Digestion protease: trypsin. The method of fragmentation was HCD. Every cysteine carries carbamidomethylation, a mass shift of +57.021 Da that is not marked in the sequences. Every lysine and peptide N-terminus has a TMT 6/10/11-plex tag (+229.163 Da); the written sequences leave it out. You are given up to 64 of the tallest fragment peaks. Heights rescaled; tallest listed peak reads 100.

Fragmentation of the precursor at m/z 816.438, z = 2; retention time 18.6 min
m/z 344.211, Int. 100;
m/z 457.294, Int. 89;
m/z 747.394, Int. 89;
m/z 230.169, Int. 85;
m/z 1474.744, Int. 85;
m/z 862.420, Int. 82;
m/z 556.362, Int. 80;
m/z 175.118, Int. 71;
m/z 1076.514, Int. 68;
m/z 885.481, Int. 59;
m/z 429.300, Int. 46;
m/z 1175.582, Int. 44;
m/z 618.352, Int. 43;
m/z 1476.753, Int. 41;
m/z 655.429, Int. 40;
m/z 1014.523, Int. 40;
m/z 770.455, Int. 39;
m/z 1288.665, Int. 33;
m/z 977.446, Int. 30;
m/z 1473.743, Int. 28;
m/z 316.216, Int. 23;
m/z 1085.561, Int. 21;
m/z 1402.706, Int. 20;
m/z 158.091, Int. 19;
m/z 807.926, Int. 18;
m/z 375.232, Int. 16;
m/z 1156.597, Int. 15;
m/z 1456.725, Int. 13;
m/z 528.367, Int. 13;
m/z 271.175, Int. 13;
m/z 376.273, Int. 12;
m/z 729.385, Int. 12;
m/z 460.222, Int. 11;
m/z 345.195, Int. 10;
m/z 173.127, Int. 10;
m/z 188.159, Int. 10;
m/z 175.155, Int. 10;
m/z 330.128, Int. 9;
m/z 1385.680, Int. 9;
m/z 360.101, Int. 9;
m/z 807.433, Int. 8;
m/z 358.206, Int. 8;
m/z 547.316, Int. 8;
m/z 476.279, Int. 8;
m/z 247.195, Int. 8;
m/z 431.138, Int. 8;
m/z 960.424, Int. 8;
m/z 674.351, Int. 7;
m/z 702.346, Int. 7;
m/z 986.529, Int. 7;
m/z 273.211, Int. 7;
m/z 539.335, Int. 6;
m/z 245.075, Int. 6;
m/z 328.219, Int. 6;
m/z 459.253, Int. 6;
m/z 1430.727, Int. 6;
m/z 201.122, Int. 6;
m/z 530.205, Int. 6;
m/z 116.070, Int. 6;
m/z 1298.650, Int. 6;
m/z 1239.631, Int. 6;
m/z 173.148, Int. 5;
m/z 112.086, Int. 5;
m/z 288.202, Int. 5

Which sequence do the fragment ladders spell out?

Precursor m/z 816.438 at 2+ works out to 1630.861 Da neutral mass.

y series, read from the C-terminus, starting from water plus a proton (19.018):
y1 175.118: +156.100 = R
y2 288.202: +113.084 = L/I
y3 375.232: +87.030 = S
y4 476.279: +101.047 = T
y5 547.316: +71.037 = A
y6 618.352: +71.036 = A
y7 747.394: +129.042 = E
y8 862.420: +115.026 = D
y9 977.446: +115.026 = D
y10 1076.514: +99.068 = V
y11 1175.582: +99.068 = V
y12 1288.665: +113.083 = L/I
The last y ion falls 343.20 short of MH+, which corresponds to N with the terminal +229.16

Stepping through the b ions from the N-terminus, beginning from a proton (1.007):
b1 344.211: +343.204 = N with the terminal +229.16
b2 457.294: +113.083 = L/I
b3 556.362: +99.068 = V
b4 655.429: +99.067 = V
b5 770.455: +115.026 = D
b6 885.481: +115.026 = D
b7 1014.523: +129.042 = E
b8 1085.561: +71.038 = A
b9 1156.597: +71.036 = A

The match is NLVVDDEAATSLR (calculated mass 1630.873 Da). Telling L from I takes more than these masses.

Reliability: confident, 99%
Assigned peaks:
344.211,b(1)
457.294,b(2)
747.394,y(7)
230.169,tag ion
862.420,y(8)
556.362,b(3)
175.118,y(1)
1076.514,y(10)
885.481,b(6)
429.300,a(2)
1175.582,y(11)
618.352,y(6)
655.429,b(4)
1014.523,b(7)
770.455,b(5)
1288.665,y(12)
977.446,y(9)
316.216,a(1)
1085.561,b(8)
158.091,y(1)-17
807.926,p-17^2
375.232,y(3)
1156.597,b(9)
528.367,a(3)
271.175,y(2)-17
729.385,y(7)-18
173.127,int. SL-28
330.128,int. VDD
360.101,int. DDE
807.433,p-18^2
358.206,y(3)-17
547.316,y(5)
476.279,y(4)
431.138,int. DDEA
960.424,y(9)-17
986.529,a(7)
539.335,b(3)-17
245.075,int. DE
459.253,y(4)-17
201.122,int. SL
1239.631,b(10)-18
112.086,imm R-17
288.202,y(2)